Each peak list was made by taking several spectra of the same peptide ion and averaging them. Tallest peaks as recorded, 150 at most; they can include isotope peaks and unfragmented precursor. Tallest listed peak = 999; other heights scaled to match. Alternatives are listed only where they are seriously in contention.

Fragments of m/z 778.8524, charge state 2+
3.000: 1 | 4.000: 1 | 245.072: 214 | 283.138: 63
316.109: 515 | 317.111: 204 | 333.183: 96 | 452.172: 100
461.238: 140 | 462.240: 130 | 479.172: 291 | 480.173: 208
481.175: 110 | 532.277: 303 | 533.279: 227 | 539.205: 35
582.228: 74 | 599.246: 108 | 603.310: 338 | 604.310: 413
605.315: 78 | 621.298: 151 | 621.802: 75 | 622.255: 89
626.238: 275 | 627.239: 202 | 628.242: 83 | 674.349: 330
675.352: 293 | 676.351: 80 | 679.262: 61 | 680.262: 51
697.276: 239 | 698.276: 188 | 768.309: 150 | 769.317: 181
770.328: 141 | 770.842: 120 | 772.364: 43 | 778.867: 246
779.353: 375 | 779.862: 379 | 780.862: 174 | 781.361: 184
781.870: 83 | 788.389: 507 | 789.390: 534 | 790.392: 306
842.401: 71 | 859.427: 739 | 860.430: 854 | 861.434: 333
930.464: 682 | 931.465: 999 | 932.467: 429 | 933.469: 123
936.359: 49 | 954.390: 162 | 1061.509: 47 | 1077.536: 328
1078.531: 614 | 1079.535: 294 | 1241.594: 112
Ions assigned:
m/z 245.072: b2
m/z 316.109: b3
m/z 317.111: b3 M+1
m/z 333.183: y3
m/z 461.238: y4
m/z 479.172: b4
m/z 532.277: y5
m/z 603.310: y6
m/z 621.298: y12++
m/z 621.802: y12++ M+1
m/z 626.238: b5
m/z 627.239: b5 M+1
m/z 628.242: b5 M+2
m/z 674.349: y7
m/z 675.352: y7 M+1
m/z 676.351: y7 M+2
m/z 679.262: b6-H2O
m/z 680.262: b6-H2O M+1
m/z 697.276: b6
m/z 698.276: b6 M+1
m/z 768.309: b7
m/z 772.364: y8-NH3
m/z 789.390: y8
m/z 790.392: y8 M+1
m/z 842.401: y9-H2O
m/z 860.430: y9
m/z 861.434: y9 M+1
m/z 931.465: y10
m/z 932.467: y10 M+1
m/z 933.469: y10 M+2
m/z 936.359: b9-H2O
m/z 954.390: b9
m/z 1061.509: y11-NH3
m/z 1078.531: y11
m/z 1079.535: y11 M+1
m/z 1241.594: y12
ID: DEAYFAAN[+0.9840]AAAQASR (99%)
Intensity explained: 62%
Cleavages seen: 11 of 14
Order not shown by the fragments: D1-E2, A13-R15

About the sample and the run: Species: Zea mays. The fragments were produced by CID.